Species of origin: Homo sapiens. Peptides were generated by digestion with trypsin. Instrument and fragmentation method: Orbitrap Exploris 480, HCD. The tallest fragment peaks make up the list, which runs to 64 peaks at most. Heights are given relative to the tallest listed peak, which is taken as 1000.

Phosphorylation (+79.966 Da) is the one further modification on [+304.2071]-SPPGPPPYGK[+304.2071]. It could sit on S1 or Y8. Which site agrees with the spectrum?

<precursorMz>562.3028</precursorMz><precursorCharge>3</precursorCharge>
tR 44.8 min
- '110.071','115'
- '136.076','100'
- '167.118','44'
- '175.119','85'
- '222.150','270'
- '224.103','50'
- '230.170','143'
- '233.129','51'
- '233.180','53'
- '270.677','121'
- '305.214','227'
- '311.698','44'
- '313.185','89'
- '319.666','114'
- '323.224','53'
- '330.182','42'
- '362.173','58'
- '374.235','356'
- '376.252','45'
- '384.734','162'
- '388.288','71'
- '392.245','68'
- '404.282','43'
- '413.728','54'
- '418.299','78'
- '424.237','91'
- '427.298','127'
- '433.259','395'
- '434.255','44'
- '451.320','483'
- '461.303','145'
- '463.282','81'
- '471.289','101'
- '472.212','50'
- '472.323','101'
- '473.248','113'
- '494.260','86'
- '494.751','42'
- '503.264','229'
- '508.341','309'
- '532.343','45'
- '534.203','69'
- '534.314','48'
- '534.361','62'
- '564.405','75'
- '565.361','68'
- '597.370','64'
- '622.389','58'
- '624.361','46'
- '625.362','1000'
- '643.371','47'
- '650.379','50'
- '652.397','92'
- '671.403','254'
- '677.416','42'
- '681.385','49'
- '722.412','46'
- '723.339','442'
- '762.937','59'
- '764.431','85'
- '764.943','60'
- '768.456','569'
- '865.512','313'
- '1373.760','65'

Take y5 2+ at 433.259, b4 at 723.339 and y4 at 768.456: this evidence fits S1 and not Y8. Result: site S1, [+304.2071]-S[+79.9663]PPGPPPYGK[+304.2071].

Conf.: almost certain, 99%
Fragment assignments: {"y1": 451.320, "y2": 508.341, "y3": 671.403, "y4": 768.456, "y4 2+": 384.734, "y5": 865.512, "y5 2+": 433.259, "b1": 472.212, "b4": 723.339, "b2-H3PO4": 471.289, "b4-H3PO4": 625.362, "b5-H3PO4": 722.412, "imm Y": 136.076, "tag ion": 305.214}